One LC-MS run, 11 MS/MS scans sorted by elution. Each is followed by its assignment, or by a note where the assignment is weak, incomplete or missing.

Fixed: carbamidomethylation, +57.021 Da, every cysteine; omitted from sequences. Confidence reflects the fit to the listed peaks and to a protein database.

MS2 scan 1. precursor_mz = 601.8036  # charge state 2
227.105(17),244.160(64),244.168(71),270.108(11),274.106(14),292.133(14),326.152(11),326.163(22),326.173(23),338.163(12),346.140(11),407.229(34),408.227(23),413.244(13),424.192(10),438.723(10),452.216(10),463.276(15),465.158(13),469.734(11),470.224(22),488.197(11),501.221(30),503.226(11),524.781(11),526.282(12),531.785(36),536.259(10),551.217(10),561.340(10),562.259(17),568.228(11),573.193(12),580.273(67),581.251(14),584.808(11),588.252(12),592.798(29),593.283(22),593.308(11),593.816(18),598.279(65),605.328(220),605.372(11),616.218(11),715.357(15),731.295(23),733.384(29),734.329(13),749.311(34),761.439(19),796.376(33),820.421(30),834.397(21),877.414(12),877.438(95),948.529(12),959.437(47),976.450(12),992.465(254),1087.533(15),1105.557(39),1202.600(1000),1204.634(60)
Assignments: 244.168: y2+ | 326.173: b3+ | 407.229: y3+ | 452.216: b5-H2O+ | 470.224: b5+ | 580.273: b6-H2O+ | 581.251: b6-NH3+ | 592.798: p-H2O++ | 593.283: p-NH3++ | 598.279: b6+ | 605.328: y5+ | 733.384: y6+ | 796.376: b8+ | 820.421: y7+ | 877.438: y8+ | 959.437: b9+ | 992.465: y9+ | 1087.533: y10-H2O+ | 1105.557: y10+ | 1202.600: p+
Shortlist:
1. PLDGSQPTYPK - high

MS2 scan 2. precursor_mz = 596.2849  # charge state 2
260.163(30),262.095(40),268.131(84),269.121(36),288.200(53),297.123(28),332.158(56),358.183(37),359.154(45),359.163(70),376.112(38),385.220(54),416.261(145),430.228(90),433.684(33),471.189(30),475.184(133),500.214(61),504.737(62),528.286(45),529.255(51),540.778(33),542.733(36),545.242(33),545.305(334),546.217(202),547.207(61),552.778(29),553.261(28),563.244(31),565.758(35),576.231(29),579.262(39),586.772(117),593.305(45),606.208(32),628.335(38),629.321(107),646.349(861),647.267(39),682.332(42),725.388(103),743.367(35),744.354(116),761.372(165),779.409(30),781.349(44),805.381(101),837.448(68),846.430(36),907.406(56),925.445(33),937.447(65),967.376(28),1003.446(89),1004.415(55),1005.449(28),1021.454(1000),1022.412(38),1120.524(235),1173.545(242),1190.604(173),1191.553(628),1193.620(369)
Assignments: 268.131: b3+ | 288.200: y2+ | 359.154: int TEQ | 376.112: int N(-nh3)YD | 416.261: y3+ | 475.184: int VN(-nh3)YD | 545.305: y4+ | 546.217: b5+ | 628.335: y5-H2O+ | 629.321: y5-NH3+ | 646.349: y5+ | 647.267: b6+ | 743.367: y6-H2O+ | 744.354: y6-NH3+ | 761.372: y6+ | 907.406: y7-NH3+ | 1003.446: y8-H2O+ | 1004.415: y8-NH3+ | 1021.454: y8+ | 1120.524: y9+ | 1191.553: p+
Shortlist:
1. AVN(-nh3)YDTEQLR - medium

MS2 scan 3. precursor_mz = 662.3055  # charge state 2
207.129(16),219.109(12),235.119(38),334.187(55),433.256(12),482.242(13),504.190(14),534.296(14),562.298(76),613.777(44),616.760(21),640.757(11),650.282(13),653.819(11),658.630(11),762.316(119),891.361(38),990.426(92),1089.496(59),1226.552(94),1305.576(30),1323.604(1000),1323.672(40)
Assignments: 235.119: b2+ | 334.187: b3+ | 433.256: b4+ | 562.298: b5+ | 613.777: y11++ | 762.316: y7+ | 891.361: y8+ | 990.426: y9+ | 1089.496: y10+ | 1226.552: y11+ | 1323.604: p+
Shortlist:
1. PHVVEPSAGCDR - fairly high

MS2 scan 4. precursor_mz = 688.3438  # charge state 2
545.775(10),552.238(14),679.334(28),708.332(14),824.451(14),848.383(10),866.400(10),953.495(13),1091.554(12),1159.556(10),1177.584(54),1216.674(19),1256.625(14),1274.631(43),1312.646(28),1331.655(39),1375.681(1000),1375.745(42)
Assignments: 545.775: y10++ | 552.238: b5+ | 679.334: p-H2O++ | 708.332: b7+ | 824.451: y8+ | 848.383: b9-H2O+ | 866.400: b9+ | 953.495: y9+ | 1177.584: y11+ | 1256.625: y12-H2O+ | 1274.631: y12+ | 1375.681: p+
Shortlist:
1. TPSHEGVASYLSK - high

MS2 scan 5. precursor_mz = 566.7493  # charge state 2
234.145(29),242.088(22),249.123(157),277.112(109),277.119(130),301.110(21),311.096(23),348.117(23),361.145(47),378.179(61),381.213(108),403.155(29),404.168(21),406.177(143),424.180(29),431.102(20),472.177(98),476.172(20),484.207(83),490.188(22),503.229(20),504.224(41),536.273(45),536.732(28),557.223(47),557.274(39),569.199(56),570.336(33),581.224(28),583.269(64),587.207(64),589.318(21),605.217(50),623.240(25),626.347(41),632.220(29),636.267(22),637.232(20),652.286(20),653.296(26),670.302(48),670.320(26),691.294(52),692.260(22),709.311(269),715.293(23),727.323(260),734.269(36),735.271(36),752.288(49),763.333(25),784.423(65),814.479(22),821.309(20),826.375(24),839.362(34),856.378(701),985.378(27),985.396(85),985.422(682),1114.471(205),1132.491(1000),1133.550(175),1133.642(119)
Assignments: 234.145: y2+ | 249.123: a2+ | 277.119: b2+ | 381.213: y3+ | 406.177: b3-H2O+ | 424.180: b3+ | 484.207: y9-H2O++ | 583.269: y5+ | 652.286: y6+ | 691.294: y7-H2O+ | 709.311: y7+ | 734.269: b7-H2O+ | 752.288: b7+ | 839.362: y8-NH3+ | 856.378: y8+ | 985.422: y9+ | 1132.491: p+
Shortlist:
1. FEFGS(-h2o)SDFSK - low

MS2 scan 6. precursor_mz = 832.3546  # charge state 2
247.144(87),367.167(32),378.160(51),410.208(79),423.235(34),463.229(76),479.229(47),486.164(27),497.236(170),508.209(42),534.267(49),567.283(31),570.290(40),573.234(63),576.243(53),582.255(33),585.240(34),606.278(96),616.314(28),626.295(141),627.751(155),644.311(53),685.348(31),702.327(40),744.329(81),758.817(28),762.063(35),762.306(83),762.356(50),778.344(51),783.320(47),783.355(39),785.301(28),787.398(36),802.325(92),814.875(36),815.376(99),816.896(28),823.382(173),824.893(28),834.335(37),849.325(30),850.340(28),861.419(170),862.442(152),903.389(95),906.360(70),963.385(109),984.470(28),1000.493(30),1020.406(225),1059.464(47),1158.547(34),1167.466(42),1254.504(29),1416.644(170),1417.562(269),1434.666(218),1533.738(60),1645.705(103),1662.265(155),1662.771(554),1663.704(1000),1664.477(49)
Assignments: 247.144: b2+ | 410.208: b3+ | 479.229: b4-H2O+ | 497.236: b4+ | 576.243: y6+ | 616.314: a5+ | 626.295: b5-H2O+ | 627.751: y14++ | 644.311: b5+ | 758.817: y16++ | 762.306: y8+ | 815.376: b8+ | 849.325: y9+ | 906.360: y10+ | 963.385: y11+ | 1020.406: y12+ | 1167.466: y13+ | 1254.504: y14+ | 1417.562: y15+ | 1663.704: p+
Shortlist:
1. FVYSFGGGSADGN(-nh3)GSMK - medium

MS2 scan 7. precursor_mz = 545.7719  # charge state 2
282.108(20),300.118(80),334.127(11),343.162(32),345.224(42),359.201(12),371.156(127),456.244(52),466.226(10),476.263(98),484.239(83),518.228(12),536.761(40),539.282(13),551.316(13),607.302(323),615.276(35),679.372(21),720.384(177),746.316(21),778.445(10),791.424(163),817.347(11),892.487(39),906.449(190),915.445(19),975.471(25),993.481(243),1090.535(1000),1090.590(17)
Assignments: 282.108: b3-H2O+ | 300.118: b3+ | 343.162: a4+ | 345.224: y3+ | 371.156: b4+ | 456.244: a5+ | 466.226: b5-H2O+ | 476.263: y4+ | 484.239: b5+ | 536.761: p-H2O++ | 607.302: y5+ | 615.276: b6+ | 720.384: y6+ | 746.316: b7+ | 791.424: y7+ | 817.347: b8+ | 906.449: y8+ | 975.471: y9-H2O+ | 993.481: y9+ | 1090.535: p+
Shortlist:
1. PSDALMMAVR - high

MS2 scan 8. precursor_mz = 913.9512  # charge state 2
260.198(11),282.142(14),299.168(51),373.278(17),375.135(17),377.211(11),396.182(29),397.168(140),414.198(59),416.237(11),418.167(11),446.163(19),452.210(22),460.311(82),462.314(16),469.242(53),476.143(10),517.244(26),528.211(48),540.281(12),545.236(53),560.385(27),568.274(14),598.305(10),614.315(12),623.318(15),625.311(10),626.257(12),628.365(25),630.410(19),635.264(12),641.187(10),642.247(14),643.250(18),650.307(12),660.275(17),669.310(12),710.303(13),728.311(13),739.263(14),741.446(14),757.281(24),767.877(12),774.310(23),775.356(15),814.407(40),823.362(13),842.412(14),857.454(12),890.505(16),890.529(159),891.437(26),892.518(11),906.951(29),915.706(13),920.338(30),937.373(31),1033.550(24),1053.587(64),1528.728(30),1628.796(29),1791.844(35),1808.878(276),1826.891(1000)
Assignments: 260.198: y2+ | 282.142: b3-NH3+ | 299.168: b3+ | 373.278: y3+ | 396.182: b4-H2O+ | 397.168: b4-NH3+ | 414.198: b4+ | 460.311: y4+ | 476.143: int DMN(deam)N | 517.244: a5+ | 528.211: b5-NH3+ | 545.236: b5+ | 630.410: y6+ | 642.247: b6-H2O+ | 643.250: b6-NH3+ | 660.275: b6+ | 757.281: b7-NH3+ | 774.310: b7+ | 814.407: y14++ | 890.529: y8+ | 920.338: b8-NH3+ | 937.373: b8+ | 1053.587: y9+ | 1528.728: y13+ | 1826.891: p+
Shortlist:
1. QAVDMN(deam)NYPYAVSLLK - low
2. QAVDMNN(deam)YPYAVSLLK - low
The peaks do not settle the modification site.

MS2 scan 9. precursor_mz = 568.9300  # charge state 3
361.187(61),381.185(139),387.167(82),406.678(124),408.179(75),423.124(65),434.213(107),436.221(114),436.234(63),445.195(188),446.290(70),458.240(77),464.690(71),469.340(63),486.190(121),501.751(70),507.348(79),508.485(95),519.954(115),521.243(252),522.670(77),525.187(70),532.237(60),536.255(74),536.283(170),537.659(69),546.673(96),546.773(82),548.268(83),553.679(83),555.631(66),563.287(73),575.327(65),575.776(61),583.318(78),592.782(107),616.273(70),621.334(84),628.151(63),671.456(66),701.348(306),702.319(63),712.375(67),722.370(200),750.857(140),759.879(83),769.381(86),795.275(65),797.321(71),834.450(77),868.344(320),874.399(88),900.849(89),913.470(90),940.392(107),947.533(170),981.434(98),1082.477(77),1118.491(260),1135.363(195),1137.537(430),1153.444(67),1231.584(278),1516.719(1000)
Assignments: 434.213: y3+ | 521.243: y4+ | 592.782: b11++ | 701.348: y12++ | 981.434: y8+ | 1118.491: y9+ | 1231.584: y10+ | 1516.719: y13+
Shortlist:
1. GMDGLLHITDMSW(ox)GR - medium

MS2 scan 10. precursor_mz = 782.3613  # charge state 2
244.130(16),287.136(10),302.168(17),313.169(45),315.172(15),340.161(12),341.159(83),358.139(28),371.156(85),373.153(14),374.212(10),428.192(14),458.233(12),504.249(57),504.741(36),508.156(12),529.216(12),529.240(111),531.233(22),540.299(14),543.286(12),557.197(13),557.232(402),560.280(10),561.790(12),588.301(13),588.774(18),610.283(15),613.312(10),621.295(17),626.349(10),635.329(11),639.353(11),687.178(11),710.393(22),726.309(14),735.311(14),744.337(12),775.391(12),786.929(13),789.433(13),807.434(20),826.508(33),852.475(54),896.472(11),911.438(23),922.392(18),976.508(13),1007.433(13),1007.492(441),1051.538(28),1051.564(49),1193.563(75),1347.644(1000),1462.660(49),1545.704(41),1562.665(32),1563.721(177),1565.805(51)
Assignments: none made
Shortlist: no reliable match

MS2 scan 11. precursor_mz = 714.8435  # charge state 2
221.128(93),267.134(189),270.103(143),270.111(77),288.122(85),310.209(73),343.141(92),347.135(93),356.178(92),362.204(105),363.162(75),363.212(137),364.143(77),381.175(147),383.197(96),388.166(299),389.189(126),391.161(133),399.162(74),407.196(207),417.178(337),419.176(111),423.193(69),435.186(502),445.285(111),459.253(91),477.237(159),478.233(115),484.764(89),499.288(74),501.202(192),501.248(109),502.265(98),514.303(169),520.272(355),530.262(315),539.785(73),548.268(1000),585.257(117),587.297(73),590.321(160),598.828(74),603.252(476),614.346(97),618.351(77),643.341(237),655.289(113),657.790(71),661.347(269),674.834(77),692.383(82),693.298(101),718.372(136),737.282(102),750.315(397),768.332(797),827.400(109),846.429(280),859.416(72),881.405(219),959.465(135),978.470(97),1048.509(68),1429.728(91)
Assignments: 267.134: y2+ | 270.111: b3-H2O+ | 288.122: b3+ | 362.204: int TFL | 363.162: y3-H2O+ | 364.143: y3-NH3+ | 381.175: y3+ | 388.166: int AMAN | 417.178: b4-H2O+ | 435.186: b4+ | 520.272: a5+ | 530.262: b5-H2O+ | 548.268: b5+ | 643.341: b6-H2O+ | 661.347: b6+ | 693.298: y7-H2O+ | 718.372: b7+ | 750.315: y8-H2O+ | 768.332: y8+ | 846.429: b9+ | 881.405: y9+ | 959.465: b10-H2O+ | 1048.509: b11+
Shortlist:
1. ADTFLIGGAMANTF - high

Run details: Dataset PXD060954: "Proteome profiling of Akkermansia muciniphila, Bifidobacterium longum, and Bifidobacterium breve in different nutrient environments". Sample species: Akkermansia muciniphila ATCC BAA-835. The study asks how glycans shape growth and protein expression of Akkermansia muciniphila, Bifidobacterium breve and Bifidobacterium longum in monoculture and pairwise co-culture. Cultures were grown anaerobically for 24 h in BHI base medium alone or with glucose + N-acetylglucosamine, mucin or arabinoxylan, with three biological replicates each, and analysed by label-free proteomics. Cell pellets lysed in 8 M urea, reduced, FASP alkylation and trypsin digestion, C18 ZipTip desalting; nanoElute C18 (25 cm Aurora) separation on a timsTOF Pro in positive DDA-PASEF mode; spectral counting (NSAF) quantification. Sample conditions: strain: ATCC BAA-835; treatment: monoculture; medium: BHI base medium; material: cell pellet; time: 24 h. The protein sample was treated with trypsin for digestion. The peptides were measured on timsTOF Pro.